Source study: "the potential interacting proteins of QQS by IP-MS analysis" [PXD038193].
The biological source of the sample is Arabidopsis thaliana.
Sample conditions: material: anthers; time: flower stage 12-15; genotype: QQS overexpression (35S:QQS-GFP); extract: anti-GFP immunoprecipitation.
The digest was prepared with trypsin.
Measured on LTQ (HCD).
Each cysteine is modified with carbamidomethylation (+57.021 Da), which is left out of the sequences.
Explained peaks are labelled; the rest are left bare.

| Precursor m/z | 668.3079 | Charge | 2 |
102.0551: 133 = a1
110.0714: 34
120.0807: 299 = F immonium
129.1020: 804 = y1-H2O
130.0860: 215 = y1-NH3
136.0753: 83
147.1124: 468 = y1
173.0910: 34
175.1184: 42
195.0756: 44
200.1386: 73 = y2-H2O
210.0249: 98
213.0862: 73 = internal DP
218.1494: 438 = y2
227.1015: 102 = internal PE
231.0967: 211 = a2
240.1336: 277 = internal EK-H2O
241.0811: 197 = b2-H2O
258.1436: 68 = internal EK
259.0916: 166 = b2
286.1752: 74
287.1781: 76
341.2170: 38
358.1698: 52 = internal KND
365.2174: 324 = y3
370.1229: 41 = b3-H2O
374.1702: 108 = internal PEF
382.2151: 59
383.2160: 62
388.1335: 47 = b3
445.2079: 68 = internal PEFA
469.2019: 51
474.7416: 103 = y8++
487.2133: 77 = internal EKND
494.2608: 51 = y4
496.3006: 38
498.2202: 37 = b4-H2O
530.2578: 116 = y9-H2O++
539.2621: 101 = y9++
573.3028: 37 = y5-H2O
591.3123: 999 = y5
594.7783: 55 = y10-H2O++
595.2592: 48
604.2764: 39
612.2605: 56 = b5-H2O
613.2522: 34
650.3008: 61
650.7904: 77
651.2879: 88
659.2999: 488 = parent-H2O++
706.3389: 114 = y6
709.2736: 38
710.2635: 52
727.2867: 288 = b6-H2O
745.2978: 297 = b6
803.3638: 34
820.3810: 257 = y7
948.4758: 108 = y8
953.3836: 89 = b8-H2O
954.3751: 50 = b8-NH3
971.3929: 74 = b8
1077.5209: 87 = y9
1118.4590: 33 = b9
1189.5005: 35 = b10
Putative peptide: EEEKNDPEFAK, 99%
Mods: none; Molecular formula: C57H86N14O23; Precursor error: +1.7 ppm; Intensity explained: 87%; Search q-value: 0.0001